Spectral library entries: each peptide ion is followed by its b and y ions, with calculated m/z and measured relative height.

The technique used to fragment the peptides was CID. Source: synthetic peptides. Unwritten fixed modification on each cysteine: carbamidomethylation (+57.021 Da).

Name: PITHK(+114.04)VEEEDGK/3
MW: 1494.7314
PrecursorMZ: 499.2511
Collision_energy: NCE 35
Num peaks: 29
204.134 50 y2+
211.144 15 b2+
225.129 2 b4++
289.127 2 y5++
312.192 3 b3+
319.161 10 y3+
346.198 27 b5++
353.648 3 y6++
395.732 43 b6++
403.182 4 y7++
448.204 9 y4+
449.251 14 b4+
460.253 36 b7++
524.251 17 y8++
524.775 30 b8++
577.246 26 y5+
589.296 11 b9++
592.781 8 y9++
643.305 94 y10++
646.810 100 b10++
675.320 14 b11++
691.389 22 b5+
699.847 25 y11++
706.289 47 y6+
790.457 10 b6+
805.357 18 y7+
919.500 6 b7+
1047.495 6 y8+
1048.542 2 b8+

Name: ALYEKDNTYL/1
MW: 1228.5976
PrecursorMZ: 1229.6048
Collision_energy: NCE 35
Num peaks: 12
348.192 1 b3+
477.234 13 b4+
605.329 20 b5+
625.283 2 y5+
720.356 39 b6+
753.378 27 y6+
834.399 33 b7+
882.420 18 y7+
935.447 57 b8+
1045.484 28 y8+
1098.510 100 b9+
1158.568 2 y9+

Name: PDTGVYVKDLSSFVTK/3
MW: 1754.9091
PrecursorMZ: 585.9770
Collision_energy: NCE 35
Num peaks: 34
213.087 11 b2+
248.160 6 y2+
314.135 7 b3+
334.684 1 y6++
347.229 3 y3+
371.156 2 b4+
391.226 2 y7++
430.729 1 b8++
448.740 2 y8++
470.225 10 b5+
488.243 17 b9++
494.297 9 y4+
512.787 13 y9++
544.785 3 b10++
562.322 8 y10++
581.329 2 y5+
631.817 2 b12++
633.288 11 b6+
643.853 24 y11++
668.361 23 y6+
693.387 6 y12++
705.351 12 b13++
721.898 19 y13++
732.356 14 b7+
754.885 4 b14++
772.422 100 y14++
781.445 14 y7+
805.409 3 b15++
829.935 68 y15++
860.451 4 b8+
896.472 31 y8+
975.478 1 b9+
1024.567 8 y9+
1123.636 1 y10+

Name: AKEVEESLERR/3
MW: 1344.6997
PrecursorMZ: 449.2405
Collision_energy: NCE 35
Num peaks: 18
166.114 4 y2++
175.119 3 y1+
200.139 7 b2+
329.182 4 b3+
331.220 15 y2+
395.214 7 y6++
428.250 4 b4+
443.729 14 b8++
459.736 3 y7++
460.263 2 y3+
508.251 1 b9++
509.270 18 y8++
557.293 2 b5+
573.347 100 y4+
586.301 1 b10++
637.839 3 y10++
686.336 1 b6+
1015.494 1 b9+

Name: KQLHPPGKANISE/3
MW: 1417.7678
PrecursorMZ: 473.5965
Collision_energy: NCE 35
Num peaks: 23
148.060 5 y1+
235.092 11 y2+
254.156 1 b4++
302.682 2 b5++
331.179 2 y6++
351.208 1 b6++
370.245 1 b3+
379.719 2 b7++
408.217 7 y8++
456.743 100 y9++
462.219 23 y4+
479.285 2 b9++
507.304 52 b4+
525.272 3 y10++
536.307 3 b10++
581.814 6 y11++
592.849 11 b11++
604.357 2 b5+
636.365 35 b12++
645.844 32 y12++
718.373 1 y7+
815.426 9 y8+
912.479 6 y9+

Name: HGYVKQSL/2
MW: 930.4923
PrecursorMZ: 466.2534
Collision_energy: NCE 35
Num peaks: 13
195.088 20 b2+
219.134 14 y2+
347.193 7 y3+
357.190 12 b6++
358.151 20 b3+
400.706 29 b7++
457.219 100 b4+
475.287 10 y4+
574.356 14 y5+
585.314 34 b5+
713.373 8 b6+
737.419 16 y6+
794.441 31 y7+

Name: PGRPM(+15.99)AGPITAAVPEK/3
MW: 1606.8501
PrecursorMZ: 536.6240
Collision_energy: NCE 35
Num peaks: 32
276.155 2 y2+
278.139 4 b5++
311.183 8 b3+
313.658 2 b6++
342.168 33 b7++
358.203 15 y7++
373.208 65 y3+
390.695 32 b8++
447.237 74 b9++
463.271 23 y9++
472.277 20 y4+
491.782 5 y10++
497.761 52 b10++
527.301 6 y11++
543.314 24 y5+
555.271 11 b5+
568.798 46 b12++
614.351 51 y6+
618.332 22 b13++
626.308 10 b6+
649.345 6 y13++
666.858 2 b14++
683.329 38 b7+
715.398 100 y7+
727.395 4 y14++
731.380 7 b15++
755.906 14 y15++
828.483 10 y8+
893.466 17 b9+
925.535 14 y9+
982.557 1 y10+
994.514 2 b10+

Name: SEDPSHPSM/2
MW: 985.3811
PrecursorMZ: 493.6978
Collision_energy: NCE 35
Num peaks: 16
217.082 48 b2+
237.090 1 y2+
328.147 2 y6++
332.109 43 b3+
334.143 17 y3+
385.661 10 y7++
419.172 2 b8++
429.162 2 b4+
450.182 2 y8++
471.202 4 y4+
516.194 1 b5+
558.234 3 y5+
653.253 15 b6+
655.287 68 y6+
770.314 100 y7+
837.337 3 b8+

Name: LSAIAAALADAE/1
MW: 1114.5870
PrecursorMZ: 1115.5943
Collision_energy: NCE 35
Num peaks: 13
456.282 2 b5+
518.246 1 y5+
527.319 5 b6+
589.283 4 y6+
598.356 27 b7+
660.320 4 y7+
711.440 36 b8+
731.357 4 y8+
782.477 39 b9+
844.441 3 y9+
897.504 77 b10+
915.478 1 y10+
968.541 100 b11+

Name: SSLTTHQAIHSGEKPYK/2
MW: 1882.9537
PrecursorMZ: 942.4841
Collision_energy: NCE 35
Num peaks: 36
310.176 3 y2+
389.203 12 b4+
407.229 65 y3+
473.243 2 y8++
490.251 2 b5+
535.324 39 y4+
565.304 1 y10++
582.294 4 b11++
610.805 3 b12++
627.310 19 b6+
664.366 3 y5+
675.326 8 b13++
697.862 18 y12++
721.388 27 y6+
739.373 27 b14++
748.386 16 y13++
755.368 31 b7+
787.900 9 b15++
798.910 23 y14++
808.420 70 y7+
826.405 44 b8+
855.452 18 y15++
869.431 46 b16++
898.968 10 y16++
945.479 4 y8+
1058.563 46 y9+
1076.548 51 b10+
1129.600 63 y10+
1163.580 19 b11+
1220.602 5 b12+
1257.659 33 y11+
1349.644 57 b13+
1394.718 30 y12+
1477.739 100 b14+
1495.765 10 y13+
1596.813 2 y14+

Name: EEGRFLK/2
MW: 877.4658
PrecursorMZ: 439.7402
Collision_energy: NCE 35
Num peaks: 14
147.113 59 y1+
259.092 15 b2+
260.197 11 y2+
310.145 9 b5++
310.698 72 y5++
366.687 39 b6++
375.219 100 y6++
407.265 37 y3+
472.215 9 b4+
563.366 4 y4+
619.283 13 b5+
620.388 78 y5+
732.367 100 b6+
749.430 7 y6+

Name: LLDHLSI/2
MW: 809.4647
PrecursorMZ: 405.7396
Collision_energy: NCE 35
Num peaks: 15
132.102 15 y1+
219.134 15 y2+
227.175 29 b2+
292.656 3 y5++
296.676 1 b5++
332.218 4 y3+
340.192 12 b6++
342.202 1 b3+
349.198 2 y6++
469.277 5 y4+
479.261 6 b4+
584.304 100 y5+
592.345 21 b5+
679.377 70 b6+
697.388 22 y6+

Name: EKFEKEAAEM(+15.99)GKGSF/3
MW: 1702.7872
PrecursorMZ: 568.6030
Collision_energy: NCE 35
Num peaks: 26
166.086 2 y1+
253.118 1 y2+
310.140 1 y3+
321.649 2 y6++
386.171 4 y7++
405.213 3 b3+
421.689 5 y8++
438.235 1 y4+
457.208 2 y9++
467.237 1 b8++
495.256 15 y5+
521.729 1 y10++
531.759 2 b9++
534.256 5 b4+
585.777 14 y11++
605.276 2 b10++
642.292 18 y6+
650.298 16 y12++
697.835 3 b12++
723.832 100 y13++
726.345 1 b13++
769.861 7 b14++
771.334 9 y7+
787.880 2 y14++
842.371 5 y8+
913.408 2 y9+

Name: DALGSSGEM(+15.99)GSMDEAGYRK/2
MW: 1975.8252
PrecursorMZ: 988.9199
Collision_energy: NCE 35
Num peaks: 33
300.155 1 b3+
444.209 1 b5+
466.277 7 y3+
523.299 12 y4+
531.241 2 b6+
588.262 2 b7+
594.336 18 y5+
630.771 2 y11++
717.305 5 b8+
723.378 61 y6+
767.319 16 y14++
810.835 14 y15++
838.405 9 y7+
839.346 38 y16++
864.340 17 b9+
895.888 26 y17++
915.867 4 b18++
921.362 4 b10+
931.406 100 y18++
969.446 12 y8+
1008.394 3 b11+
1056.478 3 y9+
1113.499 18 y10+
1139.434 4 b12+
1254.461 17 b13+
1260.535 19 y11+
1383.504 7 b14+
1389.577 4 y12+
1446.599 9 y13+
1454.541 3 b15+
1533.631 5 y14+
1620.663 3 y15+
1677.684 4 y16+